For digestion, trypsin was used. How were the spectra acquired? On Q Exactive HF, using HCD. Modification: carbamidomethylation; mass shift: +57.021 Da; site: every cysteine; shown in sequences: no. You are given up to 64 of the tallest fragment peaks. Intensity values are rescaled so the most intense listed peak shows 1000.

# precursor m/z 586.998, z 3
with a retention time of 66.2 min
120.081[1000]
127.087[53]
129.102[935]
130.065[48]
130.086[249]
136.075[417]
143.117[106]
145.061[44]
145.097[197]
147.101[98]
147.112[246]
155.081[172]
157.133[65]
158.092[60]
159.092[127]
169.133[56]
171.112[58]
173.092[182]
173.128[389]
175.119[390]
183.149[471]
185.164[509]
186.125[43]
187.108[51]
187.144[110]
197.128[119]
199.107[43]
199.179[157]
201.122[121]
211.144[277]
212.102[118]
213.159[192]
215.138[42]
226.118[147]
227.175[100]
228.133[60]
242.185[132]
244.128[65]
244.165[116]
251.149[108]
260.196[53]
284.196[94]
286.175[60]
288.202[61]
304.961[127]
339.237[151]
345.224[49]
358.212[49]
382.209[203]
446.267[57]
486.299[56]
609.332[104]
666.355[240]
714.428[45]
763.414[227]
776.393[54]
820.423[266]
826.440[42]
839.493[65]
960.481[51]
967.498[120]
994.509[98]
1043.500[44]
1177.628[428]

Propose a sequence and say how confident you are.
SGVPLKPLFGPGYTGIR
Confidence: confident

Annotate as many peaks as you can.
175.119 = y1, 288.202 = y2, 345.224 = y3, 446.267 = y4, 609.332 = y5, 666.355 = y6, 763.414 = y7, 382.209 = y7^2, 820.423 = y8, 967.498 = y9, 1177.628 = y11, 145.061 = b2, 244.128 = b3, 158.092 = y1-NH3, 226.118 = b3-H2O, 212.102 = int. GPG, 339.237 = int. PLK, 358.212 = int. PLF, 120.081 = imm F, 136.075 = imm Y

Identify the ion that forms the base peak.
The peak at m/z 120.081 comes from imm F, that is, the immonium ion of phenylalanine.

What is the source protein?
Ubiquitin carboxyl-terminal hydrolase 5 (Usp5, P56399), residues 313 to 329.